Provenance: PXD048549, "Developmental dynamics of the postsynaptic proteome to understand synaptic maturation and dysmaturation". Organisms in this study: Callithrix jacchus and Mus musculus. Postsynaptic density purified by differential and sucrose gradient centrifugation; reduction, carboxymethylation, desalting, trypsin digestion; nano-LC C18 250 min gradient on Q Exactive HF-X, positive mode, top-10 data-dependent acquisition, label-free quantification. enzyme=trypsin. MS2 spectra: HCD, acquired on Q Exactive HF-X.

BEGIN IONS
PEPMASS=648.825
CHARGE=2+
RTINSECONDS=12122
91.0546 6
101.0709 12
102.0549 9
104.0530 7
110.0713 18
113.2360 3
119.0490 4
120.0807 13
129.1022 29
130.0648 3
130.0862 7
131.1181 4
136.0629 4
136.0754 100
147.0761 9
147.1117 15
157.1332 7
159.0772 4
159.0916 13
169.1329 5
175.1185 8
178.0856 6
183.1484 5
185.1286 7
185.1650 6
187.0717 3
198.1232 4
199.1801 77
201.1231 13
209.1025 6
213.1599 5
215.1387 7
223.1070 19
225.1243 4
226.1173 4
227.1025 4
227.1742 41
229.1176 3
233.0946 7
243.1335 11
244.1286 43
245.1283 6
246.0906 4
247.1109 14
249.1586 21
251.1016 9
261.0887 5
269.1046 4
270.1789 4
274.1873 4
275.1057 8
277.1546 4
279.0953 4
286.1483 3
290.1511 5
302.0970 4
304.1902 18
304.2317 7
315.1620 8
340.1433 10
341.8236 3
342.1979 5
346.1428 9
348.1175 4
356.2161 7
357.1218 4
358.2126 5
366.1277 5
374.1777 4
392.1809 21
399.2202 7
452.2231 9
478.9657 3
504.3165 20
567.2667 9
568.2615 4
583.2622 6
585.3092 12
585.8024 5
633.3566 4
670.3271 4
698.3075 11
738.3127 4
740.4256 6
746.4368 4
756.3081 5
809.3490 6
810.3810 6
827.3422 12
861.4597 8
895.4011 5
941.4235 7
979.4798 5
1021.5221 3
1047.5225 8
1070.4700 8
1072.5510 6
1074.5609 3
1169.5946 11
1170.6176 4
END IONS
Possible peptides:
1) LLEMNLMHAPQ (confidence 99%)
Molecular formula: C56H93N15O16S2 | Monoisotopic mass: 1295.6366 Da | Explained intensity: 30% | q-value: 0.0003 | Cleavage: one end was not made by the enzyme | Residues the ladder does not order: N5-L6
Fragment annotation: 199.1801 a2, 244.1286 y2, 227.1742 b2, 110.0713 immonium H, 101.0709 immonium Q, 340.1433 int MHA, 147.0761 y1, 102.0549 immonium E, 452.2231 y4, 567.2667 b10-NH3^2+, 1070.4700 y9, 315.1620 y3, 356.2161 b3, 104.0530 immonium M, 941.4235 y8, 583.2622 y5, 810.3810 y7, 226.1173 y2-H2O, 227.1025 y2-NH3